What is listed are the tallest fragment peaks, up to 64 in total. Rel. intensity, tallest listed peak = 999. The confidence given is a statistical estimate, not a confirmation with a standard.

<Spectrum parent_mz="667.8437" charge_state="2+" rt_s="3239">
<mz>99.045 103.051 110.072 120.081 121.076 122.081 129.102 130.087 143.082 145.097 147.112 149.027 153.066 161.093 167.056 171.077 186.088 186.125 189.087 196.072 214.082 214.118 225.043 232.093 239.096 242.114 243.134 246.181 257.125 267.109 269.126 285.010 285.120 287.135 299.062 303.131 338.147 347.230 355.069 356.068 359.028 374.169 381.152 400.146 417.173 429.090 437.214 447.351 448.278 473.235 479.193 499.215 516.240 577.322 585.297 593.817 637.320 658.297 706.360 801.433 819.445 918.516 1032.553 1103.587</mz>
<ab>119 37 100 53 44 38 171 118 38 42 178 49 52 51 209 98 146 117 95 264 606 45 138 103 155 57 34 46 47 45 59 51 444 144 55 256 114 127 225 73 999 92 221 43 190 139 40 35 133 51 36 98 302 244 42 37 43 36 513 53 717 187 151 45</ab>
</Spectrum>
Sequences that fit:
  [+43.0058]-STANVLEETTVK	0.99
Mass error: +0.2 ppm | Intensity explained: 58% | Cleavages seen: 10 of 11 | Protein: Remodeling and spacing factor 1 (RSF1, Q96T23) | Position in protein: 266-277 | Neutral mass: 1333.673 Da | Order taken from the database: S1-T2
Identified fragments: {"103.051": "a1", "129.102": "y1-H2O", "130.087": "y1-NH3", "147.112": "y1", "186.088": "internal AN", "186.125": "internal NV-CO", "214.082": "b2-H2O", "214.118": "internal NV", "232.093": "b2", "243.134": "internal LE", "246.181": "y2", "269.126": "internal TAN-H2O", "285.120": "b3-H2O", "287.135": "internal TAN", "303.131": "b3", "347.230": "y3", "400.146": "b4-NH3", "417.173": "b4", "448.278": "y4", "499.215": "b5-NH3", "516.240": "b5", "577.322": "y5", "593.817": "y11-H2O(2+)", "706.360": "y6", "801.433": "y7-H2O", "819.445": "y7", "918.516": "y8", "1032.553": "y9", "1103.587": "y10"}

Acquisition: The biological source of the sample is Homo sapiens. The digestion used trypsin. The fragmentation method was HCD.